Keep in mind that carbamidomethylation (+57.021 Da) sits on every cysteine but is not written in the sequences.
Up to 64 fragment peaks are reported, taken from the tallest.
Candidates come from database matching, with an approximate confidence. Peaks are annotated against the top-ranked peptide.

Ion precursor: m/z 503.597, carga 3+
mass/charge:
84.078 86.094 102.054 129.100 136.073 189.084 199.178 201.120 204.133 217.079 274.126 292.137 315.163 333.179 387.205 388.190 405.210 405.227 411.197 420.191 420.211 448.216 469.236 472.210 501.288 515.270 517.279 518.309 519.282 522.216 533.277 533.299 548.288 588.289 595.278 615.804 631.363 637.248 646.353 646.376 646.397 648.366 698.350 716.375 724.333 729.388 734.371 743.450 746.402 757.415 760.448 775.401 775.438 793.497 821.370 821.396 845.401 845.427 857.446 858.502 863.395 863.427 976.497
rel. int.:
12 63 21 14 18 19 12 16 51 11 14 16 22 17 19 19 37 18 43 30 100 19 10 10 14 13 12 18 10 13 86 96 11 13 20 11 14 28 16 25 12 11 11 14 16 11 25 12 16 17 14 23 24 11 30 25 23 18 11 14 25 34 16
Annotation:
mz,ion
204.133,y2 +GK
333.179,y3 +E
420.211,y4 +S
533.299,y5 +I
646.376,y6 +L
405.210,b3 +QYI
734.371,b6 +ISE
863.427,b7 +E
976.497,b8 +L
129.100,y1-H2O
315.163,y3-H2O
757.415,y7-H2O
387.205,b3-H2O
388.190,b3-NH3
716.375,b6-H2O
845.401,b7-H2O
86.094,immonium L/I
102.054,immonium E
136.073,immonium Y
Putative peptide: QYIISEELISEGK (confidence 99%)
Modified residues: none
Molecular formula: C67H109N15O24
Calculated mass: 1507.7770 Da
Intensity explained: 44%
Backbone bonds with an ion: 7 of 12
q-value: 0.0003
Protein's organism: Homo sapiens
Neutral mass: 1507.769 Da

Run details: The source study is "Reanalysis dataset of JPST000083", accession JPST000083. Material from Homo sapiens was analysed. Conditions of this sample: strain: 414C2 induced pluripotent stem cell line; material: cells. The peptides result from digestion with trypsin. Recorded on TripleTOF 5600.